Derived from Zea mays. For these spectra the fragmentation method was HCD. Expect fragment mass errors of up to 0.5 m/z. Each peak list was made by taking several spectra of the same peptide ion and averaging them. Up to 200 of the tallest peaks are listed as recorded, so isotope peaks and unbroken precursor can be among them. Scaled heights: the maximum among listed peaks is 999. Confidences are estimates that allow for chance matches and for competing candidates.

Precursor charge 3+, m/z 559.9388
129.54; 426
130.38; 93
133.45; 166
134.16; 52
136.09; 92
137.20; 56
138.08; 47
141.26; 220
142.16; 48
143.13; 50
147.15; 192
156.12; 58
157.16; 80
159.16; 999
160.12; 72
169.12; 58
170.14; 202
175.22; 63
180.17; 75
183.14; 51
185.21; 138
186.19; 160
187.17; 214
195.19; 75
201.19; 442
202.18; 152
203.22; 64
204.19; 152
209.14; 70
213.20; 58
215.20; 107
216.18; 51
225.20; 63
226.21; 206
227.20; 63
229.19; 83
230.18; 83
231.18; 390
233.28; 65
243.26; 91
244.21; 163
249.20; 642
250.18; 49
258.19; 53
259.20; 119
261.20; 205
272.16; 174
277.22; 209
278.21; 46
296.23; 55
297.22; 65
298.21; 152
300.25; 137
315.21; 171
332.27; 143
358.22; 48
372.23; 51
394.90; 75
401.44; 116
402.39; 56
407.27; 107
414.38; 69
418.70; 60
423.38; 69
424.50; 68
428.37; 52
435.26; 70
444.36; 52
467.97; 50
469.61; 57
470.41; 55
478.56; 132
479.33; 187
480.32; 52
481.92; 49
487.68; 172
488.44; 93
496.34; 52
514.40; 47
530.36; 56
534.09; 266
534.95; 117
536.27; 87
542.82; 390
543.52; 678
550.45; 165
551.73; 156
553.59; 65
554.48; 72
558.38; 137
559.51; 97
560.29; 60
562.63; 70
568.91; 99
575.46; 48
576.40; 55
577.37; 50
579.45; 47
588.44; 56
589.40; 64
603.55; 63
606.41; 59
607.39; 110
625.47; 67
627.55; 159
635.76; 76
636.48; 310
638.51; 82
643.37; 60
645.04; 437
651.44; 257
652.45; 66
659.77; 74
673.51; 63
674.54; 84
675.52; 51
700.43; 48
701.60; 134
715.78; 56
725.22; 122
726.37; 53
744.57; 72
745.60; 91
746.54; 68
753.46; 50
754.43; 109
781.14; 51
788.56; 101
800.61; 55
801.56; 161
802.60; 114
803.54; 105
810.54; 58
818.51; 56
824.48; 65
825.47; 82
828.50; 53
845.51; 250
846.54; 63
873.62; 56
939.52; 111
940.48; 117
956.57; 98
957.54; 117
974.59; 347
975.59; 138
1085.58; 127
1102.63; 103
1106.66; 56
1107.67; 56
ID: EFLWQEGHTAFANK 99%
Mods: none | Chemical formula: C78H108N20O22 | Calculated mass: 1676.7947 Da | Intensity explained: 33% | Bond coverage: 12 of 13 | Order taken from the database: E1-F2
Peak identities: 147.15 = y1, 159.16 = W immonium, 243.26 = y2-H2O, 244.21 = y2-NH3, 249.20 = a2, 259.20 = b2-H2O, 261.20 = y2, 277.22 = b2, 315.21 = y3-NH3, 332.27 = y3, 372.23 = b3-H2O, 423.38 = y8++, 479.33 = y4, 480.32 = y4 M+1, 542.82 = y10-H2O++, 550.45 = y5, 576.40 = b4, 645.04 = y11++, 651.44 = y6, 652.45 = y6 M+1, 701.60 = y12++, 788.56 = y7, 845.51 = y8, 846.54 = y8 M+1, 957.54 = y9-NH3, 974.59 = y9, 975.59 = y9 M+1, 1085.58 = y10-NH3, 1102.63 = y10